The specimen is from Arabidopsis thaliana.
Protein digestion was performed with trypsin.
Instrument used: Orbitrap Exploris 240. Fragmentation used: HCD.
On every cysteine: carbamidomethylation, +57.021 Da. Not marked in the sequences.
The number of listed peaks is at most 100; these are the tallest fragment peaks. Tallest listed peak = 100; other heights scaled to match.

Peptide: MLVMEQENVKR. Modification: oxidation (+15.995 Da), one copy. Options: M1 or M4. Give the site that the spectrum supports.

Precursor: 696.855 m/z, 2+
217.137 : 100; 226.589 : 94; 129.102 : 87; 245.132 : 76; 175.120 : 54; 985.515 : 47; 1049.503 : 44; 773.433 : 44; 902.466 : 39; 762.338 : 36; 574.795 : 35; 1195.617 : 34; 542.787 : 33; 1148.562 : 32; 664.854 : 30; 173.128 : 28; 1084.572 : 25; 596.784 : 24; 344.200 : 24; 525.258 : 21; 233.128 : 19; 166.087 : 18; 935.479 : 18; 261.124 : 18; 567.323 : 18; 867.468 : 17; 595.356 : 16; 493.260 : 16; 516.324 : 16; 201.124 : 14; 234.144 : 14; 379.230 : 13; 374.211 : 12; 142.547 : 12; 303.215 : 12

M4 accounts for b2 at 245.132, y9++ at 574.795 and y8 at 1049.503, which M1 cannot do. The site of modification is M4; the peptide is MLVM(ox)EQENVKR.

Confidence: 0.99
Annotated peaks:
  175.12 y1
  217.14 a2
  245.13 b2
  303.22 y2
  344.20 b3
  493.26 y8-CH4SO++
  516.32 y4
  525.26 y8++
  574.80 y9++
  664.85 parent-CH4SO++
  773.43 y6
  902.47 y7
  985.52 y8-CH4SO
  1049.50 y8
  1084.57 y9-CH4SO
  1148.56 y9